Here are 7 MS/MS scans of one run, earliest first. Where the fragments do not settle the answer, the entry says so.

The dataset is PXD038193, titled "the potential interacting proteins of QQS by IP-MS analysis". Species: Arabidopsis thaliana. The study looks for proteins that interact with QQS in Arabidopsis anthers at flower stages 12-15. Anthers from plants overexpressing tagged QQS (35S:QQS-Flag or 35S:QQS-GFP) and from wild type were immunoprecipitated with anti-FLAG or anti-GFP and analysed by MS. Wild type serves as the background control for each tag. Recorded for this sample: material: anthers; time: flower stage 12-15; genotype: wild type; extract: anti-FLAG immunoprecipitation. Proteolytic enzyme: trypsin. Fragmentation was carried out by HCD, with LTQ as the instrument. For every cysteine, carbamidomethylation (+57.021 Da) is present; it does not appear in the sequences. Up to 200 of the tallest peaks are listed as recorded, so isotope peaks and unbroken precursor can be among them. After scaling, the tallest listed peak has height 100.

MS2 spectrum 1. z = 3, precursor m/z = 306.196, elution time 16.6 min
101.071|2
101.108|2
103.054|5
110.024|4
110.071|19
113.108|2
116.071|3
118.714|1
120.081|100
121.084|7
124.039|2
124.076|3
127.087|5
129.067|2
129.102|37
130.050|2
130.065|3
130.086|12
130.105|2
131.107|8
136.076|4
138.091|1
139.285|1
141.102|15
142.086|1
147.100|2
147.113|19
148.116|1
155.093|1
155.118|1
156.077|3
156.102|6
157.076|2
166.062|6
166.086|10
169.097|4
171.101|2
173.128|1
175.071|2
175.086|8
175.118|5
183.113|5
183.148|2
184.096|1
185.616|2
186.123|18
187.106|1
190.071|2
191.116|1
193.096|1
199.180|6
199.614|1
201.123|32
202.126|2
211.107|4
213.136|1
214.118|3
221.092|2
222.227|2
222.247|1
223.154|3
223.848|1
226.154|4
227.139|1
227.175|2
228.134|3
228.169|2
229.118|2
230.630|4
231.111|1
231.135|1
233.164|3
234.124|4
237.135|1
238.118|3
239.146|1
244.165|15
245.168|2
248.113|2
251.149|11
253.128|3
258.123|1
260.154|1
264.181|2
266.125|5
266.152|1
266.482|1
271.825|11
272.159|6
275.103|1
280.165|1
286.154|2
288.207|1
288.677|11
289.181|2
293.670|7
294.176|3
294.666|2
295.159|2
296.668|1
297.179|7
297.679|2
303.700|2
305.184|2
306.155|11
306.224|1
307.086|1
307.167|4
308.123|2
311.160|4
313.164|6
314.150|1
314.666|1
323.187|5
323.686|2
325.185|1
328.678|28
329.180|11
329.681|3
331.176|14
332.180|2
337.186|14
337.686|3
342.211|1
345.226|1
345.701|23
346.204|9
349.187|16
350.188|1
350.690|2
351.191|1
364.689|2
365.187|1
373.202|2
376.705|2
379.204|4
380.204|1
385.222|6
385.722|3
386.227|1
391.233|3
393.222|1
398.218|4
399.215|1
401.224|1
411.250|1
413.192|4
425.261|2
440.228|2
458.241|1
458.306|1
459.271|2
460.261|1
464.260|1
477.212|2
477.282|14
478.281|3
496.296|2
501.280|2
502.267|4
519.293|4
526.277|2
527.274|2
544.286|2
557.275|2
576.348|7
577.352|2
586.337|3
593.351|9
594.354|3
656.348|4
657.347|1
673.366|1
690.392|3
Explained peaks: y1+ +R (175.12); y3+ +HL (425.26); y3++ (213.14); y4+ +A (496.30); y5+ +P (593.35); y5++ (297.18); y6++ +P (345.70); b2+ +IL (227.18); a2+ (199.18); imm. H (110.07); y5++ isotope (297.68); y6++ isotope (346.20); y5+ isotope (594.35)
Assignment: ILPPAHLR (prob. 60%) or other (prob. 40%)

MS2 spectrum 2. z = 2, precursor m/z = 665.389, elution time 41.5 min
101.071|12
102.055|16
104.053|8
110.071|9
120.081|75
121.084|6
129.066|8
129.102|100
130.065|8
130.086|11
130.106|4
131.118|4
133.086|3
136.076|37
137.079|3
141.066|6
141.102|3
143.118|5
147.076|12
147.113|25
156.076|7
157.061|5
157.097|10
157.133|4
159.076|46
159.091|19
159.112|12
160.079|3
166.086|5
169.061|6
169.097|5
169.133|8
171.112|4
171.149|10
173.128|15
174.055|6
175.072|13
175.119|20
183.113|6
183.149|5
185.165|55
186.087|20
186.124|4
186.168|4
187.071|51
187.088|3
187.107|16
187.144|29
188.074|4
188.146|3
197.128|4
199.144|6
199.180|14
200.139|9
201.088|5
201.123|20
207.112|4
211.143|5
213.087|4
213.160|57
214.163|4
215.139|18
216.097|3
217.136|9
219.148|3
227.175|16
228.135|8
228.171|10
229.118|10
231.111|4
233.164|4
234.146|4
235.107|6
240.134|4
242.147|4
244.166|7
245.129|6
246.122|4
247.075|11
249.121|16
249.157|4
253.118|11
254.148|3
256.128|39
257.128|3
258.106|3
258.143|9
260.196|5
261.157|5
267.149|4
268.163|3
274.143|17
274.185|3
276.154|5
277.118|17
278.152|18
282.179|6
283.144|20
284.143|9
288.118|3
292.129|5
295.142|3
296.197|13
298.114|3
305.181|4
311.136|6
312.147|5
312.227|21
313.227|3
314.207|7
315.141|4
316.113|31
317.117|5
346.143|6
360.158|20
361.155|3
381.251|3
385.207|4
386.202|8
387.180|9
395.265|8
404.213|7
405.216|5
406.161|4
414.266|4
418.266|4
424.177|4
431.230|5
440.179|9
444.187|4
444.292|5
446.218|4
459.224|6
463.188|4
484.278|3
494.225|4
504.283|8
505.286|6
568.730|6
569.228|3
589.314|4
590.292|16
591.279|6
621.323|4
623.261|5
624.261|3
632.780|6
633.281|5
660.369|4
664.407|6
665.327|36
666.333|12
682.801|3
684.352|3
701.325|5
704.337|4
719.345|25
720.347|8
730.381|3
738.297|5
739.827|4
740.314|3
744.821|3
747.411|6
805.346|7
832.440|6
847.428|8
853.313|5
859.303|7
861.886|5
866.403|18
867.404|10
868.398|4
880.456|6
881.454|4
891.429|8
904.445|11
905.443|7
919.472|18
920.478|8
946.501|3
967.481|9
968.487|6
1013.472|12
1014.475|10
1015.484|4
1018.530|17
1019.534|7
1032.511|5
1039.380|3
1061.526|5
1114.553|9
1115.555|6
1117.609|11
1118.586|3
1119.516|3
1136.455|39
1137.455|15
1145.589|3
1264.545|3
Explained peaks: y1+ +K (147.11); y2+ +S (234.15); y3+ +A (305.18); y4+ +I (418.27); y8+ (832.44); y9+ +S (919.47); y11+ +VV (1117.61); b2+ +VI (213.16); b3+ +V (312.23); y1-H2O+ (129.10); y1-NH3+ (130.09); a2+ (185.17); imm. E (102.06); y1-H2O+ isotope (130.11); a2+ isotope (186.17); b2+ isotope (214.16); y9+ isotope (920.48)
Assignment: VIVVSIGEDIASK (prob. 85%) or other (prob. 15%)

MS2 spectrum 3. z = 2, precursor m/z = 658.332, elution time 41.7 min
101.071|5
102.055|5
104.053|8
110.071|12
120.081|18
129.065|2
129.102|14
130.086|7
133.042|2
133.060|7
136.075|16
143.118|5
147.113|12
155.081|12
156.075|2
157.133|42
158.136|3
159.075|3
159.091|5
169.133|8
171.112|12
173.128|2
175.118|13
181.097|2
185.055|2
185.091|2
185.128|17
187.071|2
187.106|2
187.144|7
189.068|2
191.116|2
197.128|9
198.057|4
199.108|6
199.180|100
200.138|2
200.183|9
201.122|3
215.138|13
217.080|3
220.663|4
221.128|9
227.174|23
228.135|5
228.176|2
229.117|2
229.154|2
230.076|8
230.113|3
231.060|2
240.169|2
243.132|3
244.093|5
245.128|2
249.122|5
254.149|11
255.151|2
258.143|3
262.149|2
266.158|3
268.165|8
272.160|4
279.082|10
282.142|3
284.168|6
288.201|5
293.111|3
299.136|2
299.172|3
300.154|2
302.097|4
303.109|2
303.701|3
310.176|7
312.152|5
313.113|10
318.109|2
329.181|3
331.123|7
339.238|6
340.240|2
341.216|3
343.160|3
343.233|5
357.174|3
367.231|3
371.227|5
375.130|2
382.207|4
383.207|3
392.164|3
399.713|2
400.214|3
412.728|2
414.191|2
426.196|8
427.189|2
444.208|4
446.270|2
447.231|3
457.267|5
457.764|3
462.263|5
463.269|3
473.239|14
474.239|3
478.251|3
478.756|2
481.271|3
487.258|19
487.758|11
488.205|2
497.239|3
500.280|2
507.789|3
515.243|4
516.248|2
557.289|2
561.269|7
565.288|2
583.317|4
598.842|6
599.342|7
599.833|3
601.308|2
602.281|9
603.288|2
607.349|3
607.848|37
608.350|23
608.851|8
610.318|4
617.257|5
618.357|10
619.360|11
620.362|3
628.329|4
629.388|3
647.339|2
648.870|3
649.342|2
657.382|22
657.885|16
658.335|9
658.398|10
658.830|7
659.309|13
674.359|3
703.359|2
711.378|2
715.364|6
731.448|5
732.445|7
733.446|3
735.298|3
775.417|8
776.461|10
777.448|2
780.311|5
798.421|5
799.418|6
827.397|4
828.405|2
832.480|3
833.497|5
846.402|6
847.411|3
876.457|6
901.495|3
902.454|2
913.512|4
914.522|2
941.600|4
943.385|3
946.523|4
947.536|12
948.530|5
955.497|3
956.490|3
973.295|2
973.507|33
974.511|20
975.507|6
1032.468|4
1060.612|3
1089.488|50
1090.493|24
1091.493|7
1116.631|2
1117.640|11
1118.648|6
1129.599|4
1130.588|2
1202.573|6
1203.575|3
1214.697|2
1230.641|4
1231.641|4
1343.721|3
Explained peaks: y1+ +K (147.11); y2+ +Y (310.18); y3+ +Y (473.24); y4+ +E (602.28); y5+ +L (715.36); y6+ +M (846.40); y8+ +GE (1032.47); y9+ +G (1089.49); y10+ +I (1202.57); b2+ +II (227.17); b4+ +GG (341.22); y1-H2O+ (129.10); y1-NH3+ (130.09); a2+ (199.18); parent++ (658.34); int(IGG) (228.14); int(GGE) (244.09); int(GEM) (318.11); int(IGGE) (357.17); int(GGEM) (375.13); imm. E (102.06); imm. M (104.05); imm. Y (136.08); a2+ isotope (200.18); b2+ isotope (228.18); y3+ isotope (474.24); y4+ isotope (603.29); y6+ isotope (847.41); y9+ isotope (1090.49); y9+ 2nd isotope (1091.49); y10+ isotope (1203.58)
Assignment: IIGGEMLEYYK (prob. 99%)

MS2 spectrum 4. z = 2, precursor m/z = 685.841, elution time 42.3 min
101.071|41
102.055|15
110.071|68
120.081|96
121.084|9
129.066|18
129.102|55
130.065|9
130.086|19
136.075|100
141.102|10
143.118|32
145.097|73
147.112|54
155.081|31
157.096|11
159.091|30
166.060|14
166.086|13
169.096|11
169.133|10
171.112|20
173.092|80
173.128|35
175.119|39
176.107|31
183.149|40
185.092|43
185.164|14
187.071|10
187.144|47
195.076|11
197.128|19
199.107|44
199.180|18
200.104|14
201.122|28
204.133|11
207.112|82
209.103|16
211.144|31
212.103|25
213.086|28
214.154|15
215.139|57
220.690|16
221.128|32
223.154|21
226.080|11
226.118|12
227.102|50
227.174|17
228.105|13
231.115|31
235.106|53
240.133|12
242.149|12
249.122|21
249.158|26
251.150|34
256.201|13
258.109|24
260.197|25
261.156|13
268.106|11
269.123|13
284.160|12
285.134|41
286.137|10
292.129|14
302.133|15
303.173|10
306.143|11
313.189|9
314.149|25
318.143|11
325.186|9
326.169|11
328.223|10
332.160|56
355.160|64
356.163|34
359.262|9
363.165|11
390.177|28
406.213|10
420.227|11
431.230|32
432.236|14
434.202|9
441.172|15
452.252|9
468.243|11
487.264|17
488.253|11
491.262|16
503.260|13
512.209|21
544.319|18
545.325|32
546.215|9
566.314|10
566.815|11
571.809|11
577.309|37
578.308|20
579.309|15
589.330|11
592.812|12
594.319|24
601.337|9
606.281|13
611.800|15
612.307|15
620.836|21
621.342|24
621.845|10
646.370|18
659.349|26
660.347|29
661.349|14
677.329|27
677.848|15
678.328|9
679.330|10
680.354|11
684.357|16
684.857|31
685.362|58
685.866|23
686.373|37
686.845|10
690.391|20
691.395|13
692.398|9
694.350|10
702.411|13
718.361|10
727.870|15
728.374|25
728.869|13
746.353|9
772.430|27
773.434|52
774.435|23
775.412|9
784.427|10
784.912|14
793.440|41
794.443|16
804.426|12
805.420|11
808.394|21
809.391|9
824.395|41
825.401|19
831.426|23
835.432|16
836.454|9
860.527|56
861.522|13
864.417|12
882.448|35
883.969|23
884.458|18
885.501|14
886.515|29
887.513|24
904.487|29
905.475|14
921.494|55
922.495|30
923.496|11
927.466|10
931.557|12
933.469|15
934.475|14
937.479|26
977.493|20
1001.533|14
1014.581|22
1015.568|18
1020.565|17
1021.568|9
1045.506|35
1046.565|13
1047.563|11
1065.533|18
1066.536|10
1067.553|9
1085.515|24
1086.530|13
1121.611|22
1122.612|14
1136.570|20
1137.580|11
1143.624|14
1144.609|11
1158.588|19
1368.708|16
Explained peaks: y1+ +K (147.11); y2+ +L (260.20); y3+ +C (420.23); y4+ +A (491.26); y5+ +D (606.28); y6+ +A (677.33); y7+ +F (824.40); y8+ +L (937.48); y10+ +GA (1065.53); y11+ +A (1136.57); b2+ +AY (235.11); b3+ +A (306.14); b4+ +G (363.17); b5+ +A (434.20); b7+ +LF (694.35); y1-H2O+ (129.10); y1-NH3+ (130.09); a2+ (207.11); imm. F (120.08); imm. Y (136.08); imm. F isotope (121.08); y6+ isotope (678.33); y7+ isotope (825.40); y10+ isotope (1066.54); y11+ isotope (1137.58)
Assignment: AYAGALFADACLK (prob. 95%)

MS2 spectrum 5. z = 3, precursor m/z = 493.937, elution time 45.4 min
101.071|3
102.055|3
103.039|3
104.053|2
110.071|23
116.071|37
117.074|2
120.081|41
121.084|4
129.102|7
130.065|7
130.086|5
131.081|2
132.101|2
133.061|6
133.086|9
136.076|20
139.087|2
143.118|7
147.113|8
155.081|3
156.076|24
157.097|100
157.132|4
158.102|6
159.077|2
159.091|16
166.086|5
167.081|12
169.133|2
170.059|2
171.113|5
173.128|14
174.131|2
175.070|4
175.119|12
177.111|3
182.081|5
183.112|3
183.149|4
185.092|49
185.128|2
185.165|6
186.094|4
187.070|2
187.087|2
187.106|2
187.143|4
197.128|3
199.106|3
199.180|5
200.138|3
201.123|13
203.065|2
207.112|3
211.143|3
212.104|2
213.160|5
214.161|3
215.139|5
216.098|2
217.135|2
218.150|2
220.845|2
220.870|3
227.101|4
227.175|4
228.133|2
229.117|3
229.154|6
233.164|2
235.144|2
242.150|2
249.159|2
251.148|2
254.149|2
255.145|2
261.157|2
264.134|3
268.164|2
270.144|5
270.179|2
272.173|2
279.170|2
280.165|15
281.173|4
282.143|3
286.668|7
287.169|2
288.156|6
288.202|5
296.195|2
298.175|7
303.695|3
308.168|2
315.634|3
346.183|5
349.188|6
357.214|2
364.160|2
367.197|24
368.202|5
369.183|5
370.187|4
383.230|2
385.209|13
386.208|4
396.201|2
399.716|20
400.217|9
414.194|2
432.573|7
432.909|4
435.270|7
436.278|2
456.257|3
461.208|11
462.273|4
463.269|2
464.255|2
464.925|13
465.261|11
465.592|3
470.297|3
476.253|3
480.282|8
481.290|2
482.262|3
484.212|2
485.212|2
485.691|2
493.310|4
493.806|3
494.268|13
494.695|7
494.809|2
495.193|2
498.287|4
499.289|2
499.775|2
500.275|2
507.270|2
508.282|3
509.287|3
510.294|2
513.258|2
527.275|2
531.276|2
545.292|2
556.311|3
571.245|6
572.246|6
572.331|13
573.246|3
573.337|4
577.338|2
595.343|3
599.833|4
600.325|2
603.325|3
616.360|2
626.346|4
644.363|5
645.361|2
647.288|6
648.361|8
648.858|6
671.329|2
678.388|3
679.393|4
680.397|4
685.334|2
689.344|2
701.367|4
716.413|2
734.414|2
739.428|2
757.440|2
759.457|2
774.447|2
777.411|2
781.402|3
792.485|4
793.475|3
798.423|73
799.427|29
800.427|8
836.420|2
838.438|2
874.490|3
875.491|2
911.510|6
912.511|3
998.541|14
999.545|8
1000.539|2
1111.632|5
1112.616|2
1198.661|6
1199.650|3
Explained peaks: y1+ +R (175.12); y2+ +L (288.20); y3+ +F (435.27); y4+ +H (572.33); y4++ (286.67); y5+ +E (701.37); y6+ +P (798.42); y6++ (399.72); y7+ +I (911.51); y7++ (456.26); y8+ +S (998.54); y8++ (499.78); y9+ +L (1111.63); y9++ (556.31); y10+ +S (1198.66); y10++ (599.83); y11++ +P (648.36); y11+++ (432.57); y12+++ +P (464.93); b2+ +SP (185.09); b3+ +P (282.14); b4+ +S (369.18); b5+ +L (482.26); y6-NH3+ (781.40); b2-H2O+ (167.08); b3-H2O+ (264.13); b5-H2O+ (464.26); a2+ (157.10); a3+ (254.15); int(SL-CO) (173.13); int(SL-H2O) (183.11); int(IP-CO) (183.15); int(PE-CO) (199.11); int(SL) (201.12); int(IP) (211.14); int(PE) (227.10); int(FL-CO) (233.16); int(FL) (261.16); int(SLS-H2O) (270.14); int(PSL-H2O) (280.17); int(SLS) (288.16); int(PSL) (298.18); int(PEH) (364.16); int(PSLS) (385.21); int(PPSLSI) (595.34); imm. E (102.06); imm. H (110.07); imm. F (120.08); imm. F isotope (121.08); a2+ isotope (158.10); int(SL-CO) isotope (174.13); b2+ isotope (186.09); y4++ isotope (287.17); y6++ isotope (400.22); y11+++ isotope (432.91); y12+++ isotope (465.26); y12+++ 2nd isotope (465.59); y8++ isotope (500.28); y4+ isotope (573.34); y11++ isotope (648.86); y6+ isotope (799.43); y6+ 2nd isotope (800.43); y7+ isotope (912.51); y8+ isotope (999.55)
Assignment: SPPSLSIPEHFLR (prob. 99%)

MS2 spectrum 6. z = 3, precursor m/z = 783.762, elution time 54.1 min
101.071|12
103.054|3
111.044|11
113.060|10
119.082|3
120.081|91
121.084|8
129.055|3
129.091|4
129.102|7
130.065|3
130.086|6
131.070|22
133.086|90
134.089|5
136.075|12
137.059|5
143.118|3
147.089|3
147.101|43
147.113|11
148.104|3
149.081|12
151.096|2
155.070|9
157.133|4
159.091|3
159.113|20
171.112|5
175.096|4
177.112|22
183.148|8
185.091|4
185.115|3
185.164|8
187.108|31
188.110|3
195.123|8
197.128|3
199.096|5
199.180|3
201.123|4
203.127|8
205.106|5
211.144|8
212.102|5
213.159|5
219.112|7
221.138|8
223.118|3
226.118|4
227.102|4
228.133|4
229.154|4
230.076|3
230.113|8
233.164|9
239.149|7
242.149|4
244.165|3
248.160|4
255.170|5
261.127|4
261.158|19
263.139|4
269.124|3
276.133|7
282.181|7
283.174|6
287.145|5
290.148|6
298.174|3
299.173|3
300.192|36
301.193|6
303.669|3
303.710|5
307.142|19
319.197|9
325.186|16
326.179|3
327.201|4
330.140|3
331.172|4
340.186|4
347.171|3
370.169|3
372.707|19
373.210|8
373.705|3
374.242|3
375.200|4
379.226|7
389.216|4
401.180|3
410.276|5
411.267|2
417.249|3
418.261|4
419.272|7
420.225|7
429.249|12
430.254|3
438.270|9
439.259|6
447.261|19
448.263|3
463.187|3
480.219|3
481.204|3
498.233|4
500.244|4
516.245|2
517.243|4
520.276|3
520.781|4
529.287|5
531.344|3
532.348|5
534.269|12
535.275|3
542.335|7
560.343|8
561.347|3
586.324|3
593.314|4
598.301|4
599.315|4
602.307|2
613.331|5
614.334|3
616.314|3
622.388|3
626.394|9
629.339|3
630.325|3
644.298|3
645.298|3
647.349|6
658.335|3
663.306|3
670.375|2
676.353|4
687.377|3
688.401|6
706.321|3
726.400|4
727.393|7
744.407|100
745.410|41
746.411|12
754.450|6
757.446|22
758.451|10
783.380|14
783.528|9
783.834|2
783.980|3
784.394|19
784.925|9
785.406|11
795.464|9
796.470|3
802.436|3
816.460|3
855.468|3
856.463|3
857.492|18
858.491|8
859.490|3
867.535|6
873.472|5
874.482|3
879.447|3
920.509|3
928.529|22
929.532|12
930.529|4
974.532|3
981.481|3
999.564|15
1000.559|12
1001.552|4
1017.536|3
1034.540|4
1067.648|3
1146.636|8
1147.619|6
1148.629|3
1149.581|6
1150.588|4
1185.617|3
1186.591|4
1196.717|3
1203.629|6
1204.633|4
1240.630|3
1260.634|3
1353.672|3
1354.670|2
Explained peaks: y1+ +K (147.11); y2+ +C (307.14); y3+ +L (420.23); y4+ +N (534.27); y5+ +L (647.35); y6+ +P (744.41); y6++ (372.71); y7+ +L (857.49); y7++ (429.25); y8+ +A (928.53); y9+ +A (999.56); y10+ +F (1146.64); b2+ +SV (187.11); b3+ +L (300.19); b4+ +F (447.26); b5+ +L (560.34); b6+ +Q (688.40); b8+ +GG (802.44); b9+ +A (873.47); b10+ +T (974.53); b12+ +TQ (1203.63); y1-H2O+ (129.10); y1-NH3+ (130.09); y4-NH3+ (517.24); y5-NH3+ (630.33); y11-NH3++ (629.34); b3-H2O+ (282.18); b5-H2O+ (542.34); b9-H2O+ (855.47); b12-H2O+ (1185.62); a2+ (159.11); a5+ (532.35); int(LP-CO) (183.15); int(VL-CO) (185.16); int(LP) (211.14); int(TQ-H2O) (212.10); int(VL) (213.16); int(FA) (219.11); int(LN) (228.13); int(TQ) (230.11); int(LF-CO) (233.16); int(LQ) (242.15); int(LF) (261.16); int(QF) (276.13); int(FAA) (290.15); int(LQG) (299.17); int(PLN) (325.19); int(QFA) (347.17); int(LFL) (374.24); int(FLQ) (389.22); int(LPLN) (438.27); int(PLNLC) (598.30); imm. Q (101.07); imm. F (120.08); imm. F isotope (121.08); b2+ isotope (188.11); b3+ isotope (301.19); y6++ isotope (373.21); b4+ isotope (448.26); y4+ isotope (535.28); b5+ isotope (561.35); y6+ isotope (745.41); y6+ 2nd isotope (746.41); y7+ isotope (858.49); y7+ 2nd isotope (859.49); b9+ isotope (874.48); y8+ isotope (929.53); y8+ 2nd isotope (930.53); y9+ isotope (1000.56); b12+ isotope (1204.63)
Assignment: SVLFLQGGATTQFAALPLNLCK (prob. 99%)

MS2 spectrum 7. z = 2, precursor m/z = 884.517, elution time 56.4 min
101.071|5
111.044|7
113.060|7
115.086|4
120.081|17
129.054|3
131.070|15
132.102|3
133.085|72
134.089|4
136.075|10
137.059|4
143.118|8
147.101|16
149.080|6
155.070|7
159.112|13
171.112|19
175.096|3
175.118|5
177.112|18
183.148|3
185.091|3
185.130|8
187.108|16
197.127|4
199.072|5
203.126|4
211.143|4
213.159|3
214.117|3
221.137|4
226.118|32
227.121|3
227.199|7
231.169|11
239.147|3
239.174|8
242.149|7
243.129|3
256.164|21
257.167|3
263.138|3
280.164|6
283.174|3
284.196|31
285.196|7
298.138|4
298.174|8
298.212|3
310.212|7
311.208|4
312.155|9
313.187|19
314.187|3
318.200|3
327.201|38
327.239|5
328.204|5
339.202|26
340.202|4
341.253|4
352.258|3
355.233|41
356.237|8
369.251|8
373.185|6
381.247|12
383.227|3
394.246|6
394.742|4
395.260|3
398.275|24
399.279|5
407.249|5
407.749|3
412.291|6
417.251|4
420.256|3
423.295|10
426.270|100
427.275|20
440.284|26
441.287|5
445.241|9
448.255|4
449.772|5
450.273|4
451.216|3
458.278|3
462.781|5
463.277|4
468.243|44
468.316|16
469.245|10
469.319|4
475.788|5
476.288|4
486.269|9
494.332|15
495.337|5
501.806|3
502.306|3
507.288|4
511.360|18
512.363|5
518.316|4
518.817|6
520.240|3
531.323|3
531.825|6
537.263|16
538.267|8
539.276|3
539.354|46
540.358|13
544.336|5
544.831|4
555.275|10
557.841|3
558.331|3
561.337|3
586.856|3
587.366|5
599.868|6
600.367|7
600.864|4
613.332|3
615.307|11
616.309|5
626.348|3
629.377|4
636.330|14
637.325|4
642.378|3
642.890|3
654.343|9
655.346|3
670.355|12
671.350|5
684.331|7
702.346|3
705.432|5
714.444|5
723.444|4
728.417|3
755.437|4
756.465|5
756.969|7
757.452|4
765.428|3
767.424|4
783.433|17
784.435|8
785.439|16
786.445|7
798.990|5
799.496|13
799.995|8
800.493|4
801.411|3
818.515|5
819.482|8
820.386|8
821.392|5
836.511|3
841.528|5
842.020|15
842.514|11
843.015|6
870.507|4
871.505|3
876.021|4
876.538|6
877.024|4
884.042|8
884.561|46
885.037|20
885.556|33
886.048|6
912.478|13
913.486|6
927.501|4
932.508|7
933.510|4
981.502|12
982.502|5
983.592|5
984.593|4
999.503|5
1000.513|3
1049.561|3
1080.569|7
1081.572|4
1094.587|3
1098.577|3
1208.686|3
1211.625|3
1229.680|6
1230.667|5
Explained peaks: y1+ +L (132.10); y2+ +V (231.17); y3+ +S (318.20); y7+ (785.44); y8+ +F (932.51); y11+ +PSI (1229.68); b2+ +AV (171.11); b3+ +L (284.20); b4+ +A (355.23); b5+ +A (426.27); b6+ +L (539.35); b8+ +PS (723.44); b10+ +IF (983.59); y2-H2O+ (213.16); y7-H2O+ (767.42); b8-H2O+ (705.43); b9-H2O+ (818.52); a2+ (143.12); a4+ (327.24); a5+ (398.28); a6+ (511.36); int(LAA) (256.16); int(LPS-H2O) (280.16); int(LPS) (298.17); int(PQI) (339.20); int(LAAL) (369.25); int(FPQ) (373.19); int(PSIF) (445.24); int(PQIE) (468.24); int(IFPQ) (486.27); int(PQIES) (555.28); int(PQIESV) (654.34); int(PSIFPQ) (670.36); imm. Q (101.07); imm. F (120.08); int(LAA) isotope (257.17); int(PQI) isotope (340.20); b4+ isotope (356.24); a5+ isotope (399.28); b5+ isotope (427.28); int(PQIE) isotope (469.25); a6+ isotope (512.36); b6+ isotope (540.36); int(PQIESV) isotope (655.35); y7+ isotope (786.45); y8+ isotope (933.51); b10+ isotope (984.59)
Assignment: AVLAALPSIFPQIESVL (prob. 99%)